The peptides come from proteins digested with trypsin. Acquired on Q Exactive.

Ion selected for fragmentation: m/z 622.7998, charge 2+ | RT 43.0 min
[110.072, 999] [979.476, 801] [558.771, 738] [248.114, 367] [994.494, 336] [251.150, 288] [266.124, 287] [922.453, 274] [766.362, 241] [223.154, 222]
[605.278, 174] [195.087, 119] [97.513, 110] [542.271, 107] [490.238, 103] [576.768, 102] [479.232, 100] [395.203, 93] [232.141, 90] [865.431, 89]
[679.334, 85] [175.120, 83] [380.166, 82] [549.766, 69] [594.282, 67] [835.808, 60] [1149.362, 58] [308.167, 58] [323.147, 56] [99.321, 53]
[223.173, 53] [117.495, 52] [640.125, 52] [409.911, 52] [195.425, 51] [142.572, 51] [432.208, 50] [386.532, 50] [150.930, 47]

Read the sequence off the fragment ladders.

A neutral mass of 1243.585 Da follows from the precursor at m/z 622.7998 with charge 2+.

The y series is read from the C-terminus and starts from water plus a proton (19.018):
y1 175.120: +156.102 = R
y2 232.141: +57.021 = G
y3 395.203: +163.062 = Y
y4 542.271: +147.068 = F
y5 679.334: +137.063 = H
y6 766.362: +87.028 = S
y7 865.431: +99.069 = V
y8 922.453: +57.022 = G
y9 979.476: +57.023 = G
Remaining mass between the last y ion and MH+: 265.12 = tentatively H + Q, order unknown

b-ion ladder, read starting at the N-terminus, from a single proton (1.007):
b ion 266.124: +265.117 = tentatively H + Q, order unknown
b ion 323.147: +57.023 = G
b ion 380.166: +57.019 = G
b ion 479.232: +99.066 = V

That gives [265.117]GGVSHFYGR; these steps do not settle the rest.

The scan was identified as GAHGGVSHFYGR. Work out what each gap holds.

- GAH: calculated 265.117, observed 265.117
Whole peptide: calculated 1243.585 Da, measured 1243.585.

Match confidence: very strong, 99%
Assigned peaks: 110.072 = H immonium, 175.120 = y_1, 195.087 = internal-HG, 232.141 = y_2, 248.114 = b_3-H2O, 266.124 = b_3, 323.147 = b_4, 380.166 = b_5, 395.203 = y_3, 479.232 = b_6, 490.238 = y_9²⁺, 542.271 = y_4, 549.766 = y_10-H2O²⁺, 558.771 = y_10²⁺, 594.282 = y_11²⁺, 679.334 = y_5, 766.362 = y_6, 865.431 = y_7, 922.453 = y_8, 979.476 = y_9